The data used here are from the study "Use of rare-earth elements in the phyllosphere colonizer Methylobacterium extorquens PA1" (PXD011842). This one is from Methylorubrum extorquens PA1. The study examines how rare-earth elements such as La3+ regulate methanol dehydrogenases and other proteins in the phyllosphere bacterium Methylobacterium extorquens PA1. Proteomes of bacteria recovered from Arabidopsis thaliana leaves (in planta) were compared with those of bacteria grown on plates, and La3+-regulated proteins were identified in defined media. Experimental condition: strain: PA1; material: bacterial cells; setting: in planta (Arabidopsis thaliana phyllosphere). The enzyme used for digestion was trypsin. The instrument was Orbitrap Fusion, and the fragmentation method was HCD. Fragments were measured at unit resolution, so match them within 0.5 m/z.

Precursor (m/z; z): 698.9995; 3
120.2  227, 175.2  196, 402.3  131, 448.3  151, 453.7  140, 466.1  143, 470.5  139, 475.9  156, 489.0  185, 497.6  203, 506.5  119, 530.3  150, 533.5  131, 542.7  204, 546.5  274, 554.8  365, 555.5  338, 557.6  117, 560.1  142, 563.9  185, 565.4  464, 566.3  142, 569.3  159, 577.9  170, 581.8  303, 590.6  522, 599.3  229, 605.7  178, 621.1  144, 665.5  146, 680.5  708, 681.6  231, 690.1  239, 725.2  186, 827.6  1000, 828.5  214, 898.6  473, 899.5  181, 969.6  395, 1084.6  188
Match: (carb)-SLDHTKTNADAAFDYVQR [0.65]
Peak assignments: [(120.2, "F immonium"), (175.2, "y1"), (402.3, "y3"), (506.5, "b9++"), (542.7, "y9++"), (554.8, "b10-H2O++"), (563.9, "b10++"), (565.4, "y4"), (566.3, "y4 isotope"), (569.3, "a5 or y10-H2O++"), (590.6, "b11-H2O++"), (599.3, "b11++"), (680.5, "y5"), (681.6, "y5 isotope"), (827.6, "y6"), (828.5, "y6 isotope"), (898.6, "y7"), (899.5, "y7 isotope"), (969.6, "y8"), (1084.6, "y9")]